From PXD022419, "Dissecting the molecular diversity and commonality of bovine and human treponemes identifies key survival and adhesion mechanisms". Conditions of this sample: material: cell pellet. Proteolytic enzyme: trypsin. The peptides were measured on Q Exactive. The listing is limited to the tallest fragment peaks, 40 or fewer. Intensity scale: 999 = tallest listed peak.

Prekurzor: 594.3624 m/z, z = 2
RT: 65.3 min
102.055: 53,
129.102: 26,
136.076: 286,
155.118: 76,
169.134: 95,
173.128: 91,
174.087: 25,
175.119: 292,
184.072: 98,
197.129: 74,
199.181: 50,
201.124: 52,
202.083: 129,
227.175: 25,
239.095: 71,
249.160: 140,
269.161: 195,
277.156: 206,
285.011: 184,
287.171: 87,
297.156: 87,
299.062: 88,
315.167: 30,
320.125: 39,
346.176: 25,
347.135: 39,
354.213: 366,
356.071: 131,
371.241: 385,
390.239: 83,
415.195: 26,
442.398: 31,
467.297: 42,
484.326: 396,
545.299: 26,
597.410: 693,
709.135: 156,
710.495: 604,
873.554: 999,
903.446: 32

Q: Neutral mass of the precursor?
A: 1186.710 Da, the result of (m/z minus 1.00728) times 2.

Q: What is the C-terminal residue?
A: That is arginine (R).

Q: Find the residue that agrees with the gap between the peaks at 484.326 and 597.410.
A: The gap equals 113.084 and corresponds to leucine or isoleucine (L/I), which has a residue mass of 113.084.

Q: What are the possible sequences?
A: GGSIYLLLPVR, 99%

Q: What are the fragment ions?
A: 873.554 y7+ | 597.410 y5+ | 710.495 y6+ | 484.326 y4+ | 371.241 y3+ | 354.213 y3-NH3+ | 175.119 y1+ | 136.076 imm Y | 277.156 int IY | 249.160 int IY-CO | 202.083 b3+ | 184.072 b3-H2O+ | 169.134 int PV-CO | 173.128 int SI-CO | 287.171 a4+ | 297.156 b4-H2O+ | 390.239 int IYL | 197.129 int PV | 201.124 int SI | 199.181 int LL-CO | 467.297 y4-NH3+ | 315.167 b4+ | 227.175 int LL | 174.087 a3+

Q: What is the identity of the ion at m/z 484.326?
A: The ion observed at m/z 484.326 is y4+. It represents the last 4 residues (LPVR), charge 1+.

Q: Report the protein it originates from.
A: Outer membrane protein beta-barrel domain-containing protein (HMPREF9195_00794, A0AA87NSR8, Treponema medium), residues 123 to 133.

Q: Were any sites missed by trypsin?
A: No missed cleavages.